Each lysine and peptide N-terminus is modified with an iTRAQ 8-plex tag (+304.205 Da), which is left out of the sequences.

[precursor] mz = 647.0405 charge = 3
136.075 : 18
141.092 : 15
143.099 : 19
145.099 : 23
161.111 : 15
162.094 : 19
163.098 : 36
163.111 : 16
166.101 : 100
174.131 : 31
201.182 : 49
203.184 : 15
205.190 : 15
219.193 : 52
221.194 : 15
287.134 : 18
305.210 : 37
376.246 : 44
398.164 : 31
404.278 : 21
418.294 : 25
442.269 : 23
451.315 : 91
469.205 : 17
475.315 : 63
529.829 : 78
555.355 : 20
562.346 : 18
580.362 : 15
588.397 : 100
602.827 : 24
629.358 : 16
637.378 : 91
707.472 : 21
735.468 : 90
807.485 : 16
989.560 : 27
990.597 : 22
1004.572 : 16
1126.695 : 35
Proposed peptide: AVLFPDGQAVGEK - very high
PTMs: only the fixed ones
Molecular formula: C74[13C]14H143N21[15N]2O25
Monoisotopic mass: 1938.1036 Da
Share of listed intensity explained: 48%
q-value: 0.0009
Precursor neutral mass: 1938.100 Da
Assignments: y1 = 451.315, y2 = 580.362, y3 = 637.378, y5 = 807.485, y9^2+ = 602.827, b1 = 376.246, b2 = 475.315, b3 = 588.397, b4 = 735.468, b7 = 1004.572, y2-H2O = 562.346, a4 = 707.472, PDGQ internal = 398.164, PDGQA internal = 469.205, whole tag = 305.210

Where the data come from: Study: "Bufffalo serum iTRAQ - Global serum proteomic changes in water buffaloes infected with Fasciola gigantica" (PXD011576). The sample was sourced from Bos taurus. Sample conditions: material: serum; extract: abundant protein depletion (ProteoMiner), tryptic peptides. Proteolytic enzyme: trypsin. Which instrument and fragmentation? LTQ Orbitrap and HCD.